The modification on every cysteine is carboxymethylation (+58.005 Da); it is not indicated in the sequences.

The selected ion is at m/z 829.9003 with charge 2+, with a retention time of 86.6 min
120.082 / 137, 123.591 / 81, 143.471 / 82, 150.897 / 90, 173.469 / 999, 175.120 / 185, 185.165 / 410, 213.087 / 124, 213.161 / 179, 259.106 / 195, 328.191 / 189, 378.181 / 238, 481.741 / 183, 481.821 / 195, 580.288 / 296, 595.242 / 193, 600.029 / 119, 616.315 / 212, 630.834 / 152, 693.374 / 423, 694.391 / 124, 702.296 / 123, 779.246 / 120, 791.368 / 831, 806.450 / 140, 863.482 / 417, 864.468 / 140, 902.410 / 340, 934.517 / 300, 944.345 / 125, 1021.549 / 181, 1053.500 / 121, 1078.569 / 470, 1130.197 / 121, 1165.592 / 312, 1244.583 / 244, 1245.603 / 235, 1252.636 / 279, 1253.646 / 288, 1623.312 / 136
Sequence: LVDSPDIQPVGTCEK
ID confidence: 90%
Modified residues: only the fixed ones | Chemical formula: C70H115N17O27S | Calculated monoisotopic mass: 1657.7869 Da | Precursor error: -0.5 ppm | Matched intensity: 25% | From protein: Sex comb on midleg-like protein 2 (SCML2, Q9UQR0) | Position in protein: 109-123 | Protein's organism: Homo sapiens
Fragment ions: 595.242 is y5 | 791.368 is y7 +PV | 1244.583 is y11 | 213.161 is b2 +LV | 328.191 is b3 +D | 902.410 is y8-NH3 | 185.165 is a2

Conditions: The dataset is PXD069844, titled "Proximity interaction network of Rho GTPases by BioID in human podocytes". Organism: Homo sapiens. Experimental condition: material: immortalized podocytes, streptavidin pulldown; treatment: BioID bait Rac1; genotype: wild type. Proteins were digested with trypsin. Instrument for these spectra: Orbitrap Fusion.